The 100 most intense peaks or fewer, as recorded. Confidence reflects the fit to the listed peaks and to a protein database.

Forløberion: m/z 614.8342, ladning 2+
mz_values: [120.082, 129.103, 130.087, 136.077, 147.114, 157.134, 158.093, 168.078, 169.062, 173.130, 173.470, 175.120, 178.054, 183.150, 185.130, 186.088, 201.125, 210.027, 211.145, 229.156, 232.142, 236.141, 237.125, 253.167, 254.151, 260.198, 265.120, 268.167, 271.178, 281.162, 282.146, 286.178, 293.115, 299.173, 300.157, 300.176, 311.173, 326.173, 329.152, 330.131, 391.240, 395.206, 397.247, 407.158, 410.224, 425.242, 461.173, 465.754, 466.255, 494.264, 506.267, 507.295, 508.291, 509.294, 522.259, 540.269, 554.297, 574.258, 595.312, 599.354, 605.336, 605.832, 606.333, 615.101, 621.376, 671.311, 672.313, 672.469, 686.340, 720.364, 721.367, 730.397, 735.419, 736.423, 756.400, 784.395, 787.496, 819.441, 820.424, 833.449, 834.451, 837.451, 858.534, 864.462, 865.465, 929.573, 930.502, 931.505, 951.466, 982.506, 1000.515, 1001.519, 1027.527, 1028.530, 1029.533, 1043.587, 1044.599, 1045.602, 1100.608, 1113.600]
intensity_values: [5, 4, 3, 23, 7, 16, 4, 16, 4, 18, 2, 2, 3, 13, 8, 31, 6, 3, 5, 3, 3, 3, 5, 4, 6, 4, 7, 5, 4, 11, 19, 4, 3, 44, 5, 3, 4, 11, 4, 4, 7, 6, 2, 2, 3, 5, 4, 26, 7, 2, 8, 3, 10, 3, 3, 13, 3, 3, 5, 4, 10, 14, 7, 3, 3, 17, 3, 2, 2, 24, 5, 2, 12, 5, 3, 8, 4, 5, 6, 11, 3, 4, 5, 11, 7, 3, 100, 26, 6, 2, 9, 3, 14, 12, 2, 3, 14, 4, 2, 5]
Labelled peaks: 147.114 is y1 +K; 260.198 is y2 +I; 391.240 is y3 +M; 506.267 is y4 +D; 605.336 is y5 +V; 720.364 is y6 +D; 833.449 is y7 +I; 930.502 is y8 +P; 465.754 is y8++; 1043.587 is y9 +I; 1100.608 is y10 +G; 186.088 is b2 +QG; 299.173 is b3 +I; 129.103 is y1-H2O; 130.087 is y1-NH3; 168.078 is b2-H2O; 169.062 is b2-NH3; 281.162 is b3-H2O; 282.146 is b3-NH3; 820.424 is b8-H2O; 951.466 is b9-H2O; 158.093 is a2; 271.178 is a3; 605.832 is precursor-H2O++; 183.150 is IP-CO internal; 211.145 is IP internal; 268.167 is GIP internal; 326.173 is PID internal; 330.131 is DVD internal; 425.242 is PIDV internal; 461.173 is DVDM internal; 540.269 is PIDVD internal; 671.311 is PIDVDM internal; 300.176 is b3 M+1; 466.255 is y8++ M+1; 606.333 is precursor-H2O++ M+1; 672.313 is PIDVDM internal M+1; 721.367 is y6 M+1; 834.451 is y7 M+1; 931.505 is y8 M+1
Putative IDs:
#1 QGIPIDVDMIK	99%
Calculated monoisotopic mass: 1227.6533 Da; Source protein: Large ribosomal subunit protein bL9 (RplI, Q1Q7I4); Location: 105-115; Taxon: Kuenenia stuttgartiensis; Residues the ladder does not order: none

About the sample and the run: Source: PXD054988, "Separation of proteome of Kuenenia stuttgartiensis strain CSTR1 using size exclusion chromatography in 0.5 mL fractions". Origin (species): Candidatus Kuenenia stuttgartensis. Digestion of the proteins employed trypsin. Spectra were recorded on Orbitrap Fusion using HCD fragmentation.